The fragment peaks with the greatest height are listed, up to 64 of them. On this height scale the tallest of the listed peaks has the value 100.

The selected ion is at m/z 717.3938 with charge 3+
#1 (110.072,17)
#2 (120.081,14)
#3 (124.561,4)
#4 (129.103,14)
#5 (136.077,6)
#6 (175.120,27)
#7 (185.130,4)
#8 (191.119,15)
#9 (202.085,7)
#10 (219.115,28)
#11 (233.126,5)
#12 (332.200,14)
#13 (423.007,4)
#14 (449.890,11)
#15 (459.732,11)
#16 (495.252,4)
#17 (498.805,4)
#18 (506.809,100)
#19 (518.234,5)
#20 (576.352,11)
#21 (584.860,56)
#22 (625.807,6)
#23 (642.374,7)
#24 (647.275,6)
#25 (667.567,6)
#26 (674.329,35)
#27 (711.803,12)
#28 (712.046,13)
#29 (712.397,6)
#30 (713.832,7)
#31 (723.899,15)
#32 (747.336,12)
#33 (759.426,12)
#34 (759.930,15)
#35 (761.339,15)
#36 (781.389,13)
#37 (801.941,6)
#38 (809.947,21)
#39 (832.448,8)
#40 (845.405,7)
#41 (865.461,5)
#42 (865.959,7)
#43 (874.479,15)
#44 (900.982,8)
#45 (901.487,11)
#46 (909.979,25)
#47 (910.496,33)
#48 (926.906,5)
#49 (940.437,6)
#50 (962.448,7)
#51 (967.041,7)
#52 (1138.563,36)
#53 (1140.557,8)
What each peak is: Imm-F at 120.08 | Imm-Y at 136.08 | y1 at 175.12 | int IA at 185.13 | a2 at 191.12 | b2 at 219.12 | b3 at 332.20 | y10-NH3 2+ at 576.35 | y10 2+ at 584.86 | y11 2+ at 642.37 | y12 2+ at 723.90 | y13 2+ at 759.43 | y13 2+ M+1 at 759.93 | y14 2+ at 809.95 | y15-H2O 2+ at 865.46 | y15-NH3 2+ at 865.96 | y15 2+ at 874.48 | y16-H2O 2+ at 900.98 | y16-NH3 2+ at 901.49 | y16 2+ at 909.98
Candidate: AFIAETAYDPVFGARPLRR (0.99)
Mods: none
Formula: C99H152N28O26
Precursor mass error: +7.6 ppm
Explained intensity: 42%
From protein: Chaperone protein ClpB (clpB, A0A4P6HKD8)
Location: 811-829

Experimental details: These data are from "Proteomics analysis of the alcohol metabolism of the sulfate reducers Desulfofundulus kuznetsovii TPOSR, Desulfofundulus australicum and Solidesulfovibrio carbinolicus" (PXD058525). Peptides were generated by digestion with trypsin. The mass spectrometer used was Orbitrap Exploris 480, with HCD as the fragmentation method.